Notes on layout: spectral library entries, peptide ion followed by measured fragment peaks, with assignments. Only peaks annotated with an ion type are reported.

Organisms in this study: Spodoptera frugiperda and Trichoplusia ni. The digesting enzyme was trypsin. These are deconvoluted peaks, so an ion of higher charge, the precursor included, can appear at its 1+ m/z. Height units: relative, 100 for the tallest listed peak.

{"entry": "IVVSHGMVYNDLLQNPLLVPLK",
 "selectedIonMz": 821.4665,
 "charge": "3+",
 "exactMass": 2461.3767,
 "x": [136.0759,147.1132,183.1496,185.1655,211.1443,213.1609,242.1498,260.1970,324.2280,325.1884,357.2500,381.2510,393.1411,438.2693,456.3184,569.4038,724.3857,779.5415,823.4525,893.5847,1004.6202,1021.6446,1100.5573,1134.7283,1215.5840,1328.6647,1441.7515,1683.8478],
 "y": [11,12,20,11,19,10,7,6,12,17,67,6,9,9,13,5,16,37,40,22,5,17,7,10,100,44,20,9],
 "ann": ["Y immonium","y1","PL-CO internal","a2","PL internal","b2","LQ internal","y2","PLL internal","NPL internal","y3","b4-H2O","YND internal","NPLL internal","y4","y5","b7","y7","b8","y8","y9-NH3","y9","b10","y10","b11","b12","b13","b15"]}
Reliability: almost certain, 99%

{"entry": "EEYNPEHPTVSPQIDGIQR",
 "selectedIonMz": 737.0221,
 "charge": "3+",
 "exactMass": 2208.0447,
 "x": [136.0760,175.1184,226.1180,231.0974,241.0809,259.0916,278.1133,364.1639,455.2376,473.2823,588.3113,701.3984,715.3815,715.8707,724.3868,829.4485,881.3500,926.5073,1013.5338,1310.7026],
 "y": [44,8,9,13,11,25,12,11,7,58,49,41,8,8,9,12,11,100,13,91],
 "ann": ["Y immonium","y1","PQ internal","a2","b2-H2O","b2","YN internal","PEH internal","y8-NH3++","y4","y5","y6","y13-H2O++","y13-NH3++","y13++","y7","b7-H2O","y8","y9","y12"]}
Reliability: almost certain, 99%

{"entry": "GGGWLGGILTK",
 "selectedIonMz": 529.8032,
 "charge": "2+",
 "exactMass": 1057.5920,
 "x": [129.1024,147.1127,159.0919,172.0721,215.1390,216.1125,228.1335,244.1073,248.1609,301.1314,330.1568,341.2159,358.1496,361.2457,443.2437,471.2331,588.3730,683.4419,701.4572,887.5305],
 "y": [5,11,48,4,3,12,9,21,21,4,43,4,19,14,11,8,100,3,96,4],
 "ann": ["y1-H2O","y1","W immonium","b3","LT internal","GW-CO internal","LGG internal","GW internal","y2","GGW internal","a4","LGGI internal","b4","y3","a5","b5","y6","y7-H2O","y7","y8"]}
Reliability: almost certain, 99%

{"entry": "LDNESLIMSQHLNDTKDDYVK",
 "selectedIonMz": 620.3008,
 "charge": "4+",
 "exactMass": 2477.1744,
 "x": [129.1025,130.0860,136.0758,147.1127,201.1235,216.0980,229.1189,230.0773,244.0922,246.1815,409.2451,444.2091,597.2870,639.3032,838.8894,960.4884,1097.5210,1210.6002,1347.6580,1562.7472,1693.7843,1806.8817,2006.9965],
 "y": [7,4,26,17,20,4,16,6,13,5,12,3,7,6,5,4,12,5,23,42,100,58,31],
 "ann": ["y1-H2O","y1-NH3","Y immonium","y1","a2","SQ internal","b2","DN internal","NE internal","y2","y3","NESL internal","y10-NH3++","y5","y14-NH3++","y16++","y9","y10","y11","y13","y14","y15","y17"]}
Reliability: almost certain, 99%